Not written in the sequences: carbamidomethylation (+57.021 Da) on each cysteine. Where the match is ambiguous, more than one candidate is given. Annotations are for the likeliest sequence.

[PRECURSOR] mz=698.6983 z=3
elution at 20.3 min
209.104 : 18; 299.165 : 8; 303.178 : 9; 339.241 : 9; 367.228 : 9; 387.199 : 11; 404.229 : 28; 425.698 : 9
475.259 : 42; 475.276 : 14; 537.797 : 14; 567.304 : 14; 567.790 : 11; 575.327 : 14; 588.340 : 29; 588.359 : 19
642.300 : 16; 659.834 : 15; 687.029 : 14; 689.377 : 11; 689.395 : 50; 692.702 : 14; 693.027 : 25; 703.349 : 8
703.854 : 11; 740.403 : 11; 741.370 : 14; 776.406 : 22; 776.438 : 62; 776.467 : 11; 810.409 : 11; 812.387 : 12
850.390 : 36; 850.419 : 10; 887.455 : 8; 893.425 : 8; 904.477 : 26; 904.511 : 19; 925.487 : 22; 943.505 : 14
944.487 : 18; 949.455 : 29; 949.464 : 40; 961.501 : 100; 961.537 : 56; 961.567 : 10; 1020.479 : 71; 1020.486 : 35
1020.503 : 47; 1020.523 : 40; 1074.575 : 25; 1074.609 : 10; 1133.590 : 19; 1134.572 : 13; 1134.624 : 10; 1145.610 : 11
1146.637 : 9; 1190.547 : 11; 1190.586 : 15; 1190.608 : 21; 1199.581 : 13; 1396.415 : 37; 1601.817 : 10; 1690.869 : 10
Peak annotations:
- y2 +QR, 303.178
- y3 +T, 404.229
- y4 +A, 475.259
- y5 +L, 588.340
- y6 +T, 689.395
- y7 +S, 776.438
- y8 +Q, 904.477
- y9 +G, 961.501
- y10 +I, 1074.575
- y10++, 537.797
- y11 +A, 1145.610
- y18++, 943.505
- b2 +AH, 209.104
- b6, 575.327
- b8 +CD, 850.390
- b8++, 425.698
- b9 +V, 949.455
- b10 +A, 1020.486
- b11 +I, 1133.590
- b12 +G, 1190.608
- b13++ +Q, 659.834
- b14++ +S, 703.349
- b16++ +TL, 810.409
- b17 +A, 1690.869
- y3-NH3, 387.199
- y8-NH3, 887.455
- y9-NH3, 944.487
- b16-H2O, 1601.817
- precursor-H2O+++, 692.702
- precursor-NH3+++, 693.027
- b14++ isotope, 703.854
Ranking:
#1 AHPGLVCDVAIGQSTLATQR (99%)
Monoisotopic mass: 2093.0688 Da; Mass error: +2.1 ppm; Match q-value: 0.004; Cleavage: one end was not made by the enzyme; Stretches of unproven order: A1-H2, P3-V6, C7-D8, Q19-R20

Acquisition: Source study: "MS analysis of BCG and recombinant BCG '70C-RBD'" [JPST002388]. Recorded for this sample: organism: Mycobacterium bovis BCG; medium: Sauton medium; extract: SDS-PAGE gel band, in-gel trypsin digest. Cleaved with trypsin. Spectra from TripleTOF 5600.